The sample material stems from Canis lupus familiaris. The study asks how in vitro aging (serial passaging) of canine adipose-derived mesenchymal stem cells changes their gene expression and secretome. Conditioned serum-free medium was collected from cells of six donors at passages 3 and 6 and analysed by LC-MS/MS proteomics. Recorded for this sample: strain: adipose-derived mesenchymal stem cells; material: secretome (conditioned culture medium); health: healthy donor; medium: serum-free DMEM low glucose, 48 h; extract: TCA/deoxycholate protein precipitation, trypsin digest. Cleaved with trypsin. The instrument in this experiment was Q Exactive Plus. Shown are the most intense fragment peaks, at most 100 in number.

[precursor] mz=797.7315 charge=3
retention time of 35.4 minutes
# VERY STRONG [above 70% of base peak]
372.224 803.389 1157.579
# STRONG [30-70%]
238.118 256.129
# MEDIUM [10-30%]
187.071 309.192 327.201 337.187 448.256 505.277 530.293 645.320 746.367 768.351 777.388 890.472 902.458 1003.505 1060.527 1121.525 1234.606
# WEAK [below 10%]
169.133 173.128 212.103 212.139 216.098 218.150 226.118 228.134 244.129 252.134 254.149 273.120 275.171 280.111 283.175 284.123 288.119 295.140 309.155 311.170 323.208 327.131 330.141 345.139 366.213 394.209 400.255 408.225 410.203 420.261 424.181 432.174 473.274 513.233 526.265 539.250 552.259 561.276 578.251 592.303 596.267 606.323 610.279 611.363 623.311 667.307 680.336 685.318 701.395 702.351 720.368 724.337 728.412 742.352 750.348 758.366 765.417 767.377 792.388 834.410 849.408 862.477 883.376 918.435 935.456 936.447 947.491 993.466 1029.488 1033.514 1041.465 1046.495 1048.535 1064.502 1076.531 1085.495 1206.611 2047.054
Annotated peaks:
187.071 b(2)
216.098 internal SQ
218.150 y(2)
226.118 internal PGA
228.134 y(5)-H2O 2+
238.118 internal TGP-H2O
244.129 internal VGS
252.134 internal GPP
254.149 internal GPV
256.129 internal TGP
273.120 internal GSQ
275.171 y(3)
288.119 b(3)
309.155 internal GPPG
311.170 internal GPVG
327.131 b(4)-H2O
330.141 internal GSQG
345.139 b(4)
372.224 y(4)
408.225 internal PGPVG
424.181 b(5)-H2O
448.256 internal PPGPV
473.274 y(5)
505.277 internal PPGPVG
526.265 internal PVGSQG
530.293 y(6)
539.250 b(6)
578.251 b(7)-H2O
596.267 b(7)
645.320 y(7)
746.367 y(8)
792.388 b(9)
803.389 y(9)
849.408 b(10)
902.458 y(10)
918.435 b(11)-H2O
936.447 b(11)
1003.505 y(11)
1046.495 b(12)-H2O
1060.527 y(12)
1064.502 b(12)
1121.525 b(13)
1157.579 y(13)
1206.611 a(14)
1234.606 b(14)
2047.054 y(23)
Peptide call: GETGPPGPVGSQGLPGTVGTDGTPGAK (0.99)
Mass error: +0.5 ppm
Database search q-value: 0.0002
Order not shown by the fragments: G1-E2, P8-V9, A26-K27